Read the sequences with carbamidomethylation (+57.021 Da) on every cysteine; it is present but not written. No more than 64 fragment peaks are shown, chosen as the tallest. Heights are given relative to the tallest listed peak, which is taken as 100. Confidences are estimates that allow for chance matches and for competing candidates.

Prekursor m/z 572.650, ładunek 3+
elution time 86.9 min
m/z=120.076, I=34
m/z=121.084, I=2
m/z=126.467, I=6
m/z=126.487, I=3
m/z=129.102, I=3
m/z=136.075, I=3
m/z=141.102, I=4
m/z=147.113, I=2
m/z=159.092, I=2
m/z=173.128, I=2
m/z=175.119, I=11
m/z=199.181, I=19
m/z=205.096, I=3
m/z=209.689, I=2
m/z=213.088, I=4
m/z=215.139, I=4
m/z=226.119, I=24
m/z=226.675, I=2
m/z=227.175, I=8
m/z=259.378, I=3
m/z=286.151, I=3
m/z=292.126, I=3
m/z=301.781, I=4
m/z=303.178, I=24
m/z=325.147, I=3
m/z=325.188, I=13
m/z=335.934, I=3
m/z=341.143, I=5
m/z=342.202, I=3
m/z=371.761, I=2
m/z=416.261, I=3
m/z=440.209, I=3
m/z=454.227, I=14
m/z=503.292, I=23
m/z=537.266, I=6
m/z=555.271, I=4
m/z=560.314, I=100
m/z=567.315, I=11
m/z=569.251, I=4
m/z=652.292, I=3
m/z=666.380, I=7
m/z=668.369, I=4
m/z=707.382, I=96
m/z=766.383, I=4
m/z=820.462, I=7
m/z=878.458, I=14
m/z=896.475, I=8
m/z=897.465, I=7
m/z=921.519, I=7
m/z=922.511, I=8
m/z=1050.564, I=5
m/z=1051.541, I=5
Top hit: ILDPQVETLFGSLGAR 99%
Modified residues: none | Formula: C77H126N20O24 | Theoretical neutral mass: 1714.9254 Da | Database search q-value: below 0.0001 | Neutral mass: 1714.928 Da | Order not shown by the fragments: P4-Q5, G14-A15
Assignments: y6 = 560.314, y7 = 707.382, y3 = 303.178, internal PQ = 226.119, y5 = 503.292, a2 = 199.181, internal LDPQ = 454.227, b8-H2O = 878.458, internal PQV = 325.188, y1 = 175.119, b5 = 567.315, b8 = 896.475, b2 = 227.175, b6 = 666.380, y8 = 820.462, y9 = 921.519, y10 = 1050.564, internal DPQ = 341.143, internal DP = 213.088, internal TL = 215.139, y3-NH3 = 286.151, y4 = 416.261, internal FG = 205.096, b3 = 342.202

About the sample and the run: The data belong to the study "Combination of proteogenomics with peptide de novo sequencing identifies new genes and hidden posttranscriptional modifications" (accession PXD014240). The sample derives from Sordaria macrospora. Recorded for this sample: strain: R19027 (wild type); genotype: wild type; genome: PRJNA391581; material: mycelium; time: 7 days; medium: BMM liquid medium; method: trypsin digestion, pH 8. Proteins were proteolysed with trypsin.